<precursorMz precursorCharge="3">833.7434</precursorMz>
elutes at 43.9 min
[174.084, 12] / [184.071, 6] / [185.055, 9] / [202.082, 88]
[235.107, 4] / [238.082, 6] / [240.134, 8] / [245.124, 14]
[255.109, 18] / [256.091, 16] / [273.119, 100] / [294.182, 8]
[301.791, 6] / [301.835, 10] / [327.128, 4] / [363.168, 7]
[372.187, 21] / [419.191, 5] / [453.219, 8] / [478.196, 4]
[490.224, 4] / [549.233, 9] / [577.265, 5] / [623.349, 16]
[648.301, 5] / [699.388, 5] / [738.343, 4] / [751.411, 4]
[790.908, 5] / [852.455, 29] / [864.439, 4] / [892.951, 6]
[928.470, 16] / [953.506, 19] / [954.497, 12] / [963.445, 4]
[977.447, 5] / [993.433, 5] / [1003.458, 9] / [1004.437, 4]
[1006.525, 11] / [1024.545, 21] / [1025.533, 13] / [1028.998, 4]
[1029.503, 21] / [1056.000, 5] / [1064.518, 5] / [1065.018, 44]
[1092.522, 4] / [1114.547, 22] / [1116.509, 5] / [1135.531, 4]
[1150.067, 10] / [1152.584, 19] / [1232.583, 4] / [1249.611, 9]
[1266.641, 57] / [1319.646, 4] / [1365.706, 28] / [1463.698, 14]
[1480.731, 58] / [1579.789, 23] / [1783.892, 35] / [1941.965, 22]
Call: NSAVADSAGFVDVNQATTQSNKFK (99%)
Monoisotopic mass: 2498.2037 Da
Mass error: +1.8 ppm
Share of listed intensity explained: 65%
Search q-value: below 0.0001
From protein: FAD/NAD(P)-binding domain-containing protein (SMACR_07747, A0A8S8ZJ76)
Protein positions: 318-341
Measured neutral mass: 2498.208 Da
Stretches of unproven order: N1-S2, S7-A8, G9-V11, N14-Q15, S20-K22, F23-K24
Annotation:
y2 294.182
y5 623.349
y6 751.411
y7 852.455
y8 953.506
y9 1024.545
y11 1266.641
y12 1365.706
y13 1480.731
y16 1783.892
y18 1941.965
y19 2+ 1028.998
y20 2+ 1064.518
b2 202.082
b3 273.119
b4 372.187
y9-H2O 1006.525
y11-NH3 1249.611
y13-NH3 1463.698
y20-NH3 2+ 1056.000
b2-H2O 184.071
b2-NH3 185.055
b3-H2O 255.109
b3-NH3 256.091
a3 245.124
internal SAGF 363.168
internal GFVD 419.191

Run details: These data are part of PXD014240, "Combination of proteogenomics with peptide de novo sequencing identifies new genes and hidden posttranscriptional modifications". The sample derives from Sordaria macrospora. Sample details: strain: R19027 (wild type); genotype: wild type; genome: PRJNA391581; material: mycelium; time: 7 days; medium: BMM liquid medium; method: trypsin digestion, pH 8. The protease used was trypsin.